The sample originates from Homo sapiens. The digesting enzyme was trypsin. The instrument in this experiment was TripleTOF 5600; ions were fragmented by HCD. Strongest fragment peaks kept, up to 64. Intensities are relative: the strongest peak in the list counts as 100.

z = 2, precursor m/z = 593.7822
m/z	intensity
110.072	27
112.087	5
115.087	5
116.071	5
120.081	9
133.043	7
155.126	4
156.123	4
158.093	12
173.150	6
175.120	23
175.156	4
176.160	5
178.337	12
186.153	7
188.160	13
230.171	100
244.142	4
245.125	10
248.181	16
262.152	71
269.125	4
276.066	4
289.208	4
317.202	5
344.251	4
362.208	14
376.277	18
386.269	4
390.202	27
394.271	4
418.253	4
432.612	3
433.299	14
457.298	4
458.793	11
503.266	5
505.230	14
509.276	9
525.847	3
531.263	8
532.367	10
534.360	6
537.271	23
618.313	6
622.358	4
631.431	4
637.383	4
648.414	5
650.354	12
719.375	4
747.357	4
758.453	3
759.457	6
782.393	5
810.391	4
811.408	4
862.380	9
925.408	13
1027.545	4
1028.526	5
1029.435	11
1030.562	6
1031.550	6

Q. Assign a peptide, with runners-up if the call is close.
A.
#1 [+229.1629]-C[+57.0215]FLC[+57.0215]DSR (prob. 95%)
#2 [+229.1629]-C[+57.0215]FIC[+57.0215]DSR (prob. 5%)

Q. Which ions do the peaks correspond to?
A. 175.120 is y(1); 262.152 is y(2); 390.202 is b(1); 537.271 is b(2); 650.354 is b(3); 810.391 is b(4); 925.408 is b(5); 158.093 is y(1)-NH3; 244.142 is y(2)-H2O; 245.125 is y(2)-NH3; 362.208 is a(1); 509.276 is a(2); 622.358 is a(3); 782.393 is a(4); 112.087 is R-NH3 immonium; 120.081 is F immonium; 133.043 is C(cam) immonium; 230.171 is cleaved tag

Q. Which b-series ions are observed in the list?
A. b1, b2, b3, b4 and b5.

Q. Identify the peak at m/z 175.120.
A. At m/z 175.120: y(1), corresponding to the last residue (R), charge 1+.

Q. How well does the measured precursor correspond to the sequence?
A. m/z (calc) = 593.7810; error = +2.1 ppm.